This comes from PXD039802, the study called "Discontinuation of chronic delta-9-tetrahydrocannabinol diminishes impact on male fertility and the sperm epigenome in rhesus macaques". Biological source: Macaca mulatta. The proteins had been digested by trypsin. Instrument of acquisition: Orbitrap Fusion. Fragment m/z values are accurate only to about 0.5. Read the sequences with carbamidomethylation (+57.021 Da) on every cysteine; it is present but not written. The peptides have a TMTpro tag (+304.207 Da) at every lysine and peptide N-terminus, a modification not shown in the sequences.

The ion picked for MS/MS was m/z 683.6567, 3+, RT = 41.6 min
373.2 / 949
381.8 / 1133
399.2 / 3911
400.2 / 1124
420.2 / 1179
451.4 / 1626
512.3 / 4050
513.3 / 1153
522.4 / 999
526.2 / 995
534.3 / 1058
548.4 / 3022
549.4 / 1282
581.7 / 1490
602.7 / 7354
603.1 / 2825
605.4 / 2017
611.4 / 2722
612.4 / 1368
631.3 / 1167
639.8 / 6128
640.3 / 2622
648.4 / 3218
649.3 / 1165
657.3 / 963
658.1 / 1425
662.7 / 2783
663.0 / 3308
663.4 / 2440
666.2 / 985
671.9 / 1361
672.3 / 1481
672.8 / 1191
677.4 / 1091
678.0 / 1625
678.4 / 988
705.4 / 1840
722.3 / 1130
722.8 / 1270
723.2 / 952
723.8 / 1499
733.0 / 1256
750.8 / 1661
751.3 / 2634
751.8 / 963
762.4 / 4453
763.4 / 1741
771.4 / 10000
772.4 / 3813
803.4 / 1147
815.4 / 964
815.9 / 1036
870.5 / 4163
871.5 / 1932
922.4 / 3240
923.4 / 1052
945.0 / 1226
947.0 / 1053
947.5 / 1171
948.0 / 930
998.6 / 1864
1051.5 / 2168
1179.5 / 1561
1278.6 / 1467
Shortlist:
* DNNGGCEQVCVLSHR | 0.99
Formula: C75[13C]7H134N26[15N]2O29S2 | Share of listed intensity explained: 52% | Bonds covered: 12 of 14 | Measured neutral mass: 2047.948 Da | Order not fixed by the main ion series: S13-R15
Assignments:
m/z 399.2: y3
m/z 400.2: y3 M+1
m/z 420.2: b1
m/z 512.3: y4
m/z 513.3: y4 M+1
m/z 526.2: b7^2
m/z 534.3: b2
m/z 611.4: y5
m/z 612.4: y5 M+1
m/z 639.8: b9^2
m/z 648.4: b3
m/z 649.3: b3 M+1
m/z 677.4: a4
m/z 705.4: b4
m/z 762.4: b5
m/z 763.4: b5 M+1
m/z 771.4: y6
m/z 772.4: y6 M+1
m/z 815.4: y14^2
m/z 870.5: y7
m/z 871.5: y7 M+1
m/z 922.4: b6
m/z 923.4: b6 M+1
m/z 998.6: y8
m/z 1051.5: b7
m/z 1179.5: b8
m/z 1278.6: b9